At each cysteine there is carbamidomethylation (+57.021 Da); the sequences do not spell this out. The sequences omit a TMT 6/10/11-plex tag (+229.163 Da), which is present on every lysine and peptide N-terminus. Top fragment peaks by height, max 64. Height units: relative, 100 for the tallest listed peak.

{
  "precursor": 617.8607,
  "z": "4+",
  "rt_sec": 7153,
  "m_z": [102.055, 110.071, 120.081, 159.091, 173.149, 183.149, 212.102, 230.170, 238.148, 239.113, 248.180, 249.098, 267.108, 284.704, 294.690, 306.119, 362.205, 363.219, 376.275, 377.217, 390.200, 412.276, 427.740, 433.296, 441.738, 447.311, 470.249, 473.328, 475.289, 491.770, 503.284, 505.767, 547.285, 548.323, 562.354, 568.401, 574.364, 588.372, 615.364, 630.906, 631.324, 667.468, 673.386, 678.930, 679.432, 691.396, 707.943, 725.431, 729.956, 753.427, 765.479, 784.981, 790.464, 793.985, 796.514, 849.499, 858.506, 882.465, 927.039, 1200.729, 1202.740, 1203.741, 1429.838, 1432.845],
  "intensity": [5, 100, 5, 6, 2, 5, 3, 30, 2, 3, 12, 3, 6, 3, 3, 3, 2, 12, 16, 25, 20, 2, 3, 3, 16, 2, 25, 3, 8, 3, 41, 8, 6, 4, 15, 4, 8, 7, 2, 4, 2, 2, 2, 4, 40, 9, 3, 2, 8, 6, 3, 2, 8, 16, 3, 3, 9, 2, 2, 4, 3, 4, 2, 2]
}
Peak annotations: {"y1": 376.275, "y2": 562.354, "y3": 691.396, "y4": 790.464, "y5++": 574.364, "y6++": 630.906, "y7++": 679.432, "y8++": 729.956, "y9++": 765.479, "y10++": 793.985, "y11++": 858.506, "y12++": 927.039, "b1": 390.200, "b2": 503.284, "b4": 753.427, "b4++": 377.217, "b5": 882.465, "b5++": 441.738, "b6++": 470.249, "b7++": 505.767, "y3-H2O": 673.386, "y10-H2O++": 784.981, "y11-H2O++": 849.499, "b8-H2O++": 547.285, "a1": 362.205, "a2": 475.289, "a3": 588.372, "a4": 725.431, "internal HE-CO": 239.113, "internal HE-H2O": 249.098, "internal HE": 267.108, "internal PIK": 568.401, "internal PIKV": 667.468, "internal PIKVE": 796.514, "Imm-E": 102.055, "Imm-H": 110.071, "Imm-W": 159.091, "intact tag": 230.170}
Candidates:
1. CLIHEGATPIKVEWK - 99%
Mods: only the fixed ones
Molecular formula: C105[13C]12H189N24[15N]3O28S
Explained intensity: 83%
From protein: Basement membrane-specific heparan sulfate proteoglycan core protein (Hspg2, E9PZ16)
Location: 3040-3054
Precursor neutral mass: 2467.414 Da

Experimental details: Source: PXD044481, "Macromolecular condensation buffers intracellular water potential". Sampled organism(s): Mus musculus. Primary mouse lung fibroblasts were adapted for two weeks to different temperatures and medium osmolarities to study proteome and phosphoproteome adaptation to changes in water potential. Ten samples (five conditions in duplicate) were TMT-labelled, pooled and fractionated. Conditions of this sample: material: primary lung fibroblasts; tmt channels: control, hypoosmotic, hyperosmotic, low temperature, high temperature (duplicates) mixed in one run. The enzyme used for digestion was trypsin. The mass spectrometer used was Q Exactive, with HCD as the fragmentation method.